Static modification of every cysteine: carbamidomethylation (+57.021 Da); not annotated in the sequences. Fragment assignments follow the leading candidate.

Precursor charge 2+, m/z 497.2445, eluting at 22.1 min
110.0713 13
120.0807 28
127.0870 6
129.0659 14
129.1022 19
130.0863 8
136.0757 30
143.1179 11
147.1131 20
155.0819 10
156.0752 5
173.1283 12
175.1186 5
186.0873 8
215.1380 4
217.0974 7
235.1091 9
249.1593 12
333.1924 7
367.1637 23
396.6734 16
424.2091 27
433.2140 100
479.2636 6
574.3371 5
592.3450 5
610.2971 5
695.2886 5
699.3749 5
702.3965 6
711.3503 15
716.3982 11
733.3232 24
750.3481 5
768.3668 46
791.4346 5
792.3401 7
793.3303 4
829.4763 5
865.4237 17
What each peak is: y1 +K (147.1131), y2 +W (333.1924), y4 +YN (610.2971), y5 +T (711.3503), y6 +G (768.3668), y7 +P (865.4237), y7^2+ (433.2140), b2 +GA (129.0659), y1-H2O (129.1022), y1-NH3 (130.0863), y7-H2O^2+ (424.2091), int(PG-CO) (127.0870), int(PG) (155.0819), immonium Y (136.0757)
Leading candidate: GAPGTYNWK 99%
Molecular formula: C46H64N12O13
Precursor mass error: +2.9 ppm
Matched intensity: 57%
Backbone bonds with an ion: 6 of 8
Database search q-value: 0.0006
Termini: one end was not made by the enzyme

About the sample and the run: Sample origin: Mus musculus. Sample conditions: material: primary myoblasts; genotype: floxed control (Tnf flox); time: 2 days differentiation; extract: cytoplasmic protein fraction. Digestion enzyme: trypsin. Instrument = Orbitrap Exploris 480; fragmentation = HCD.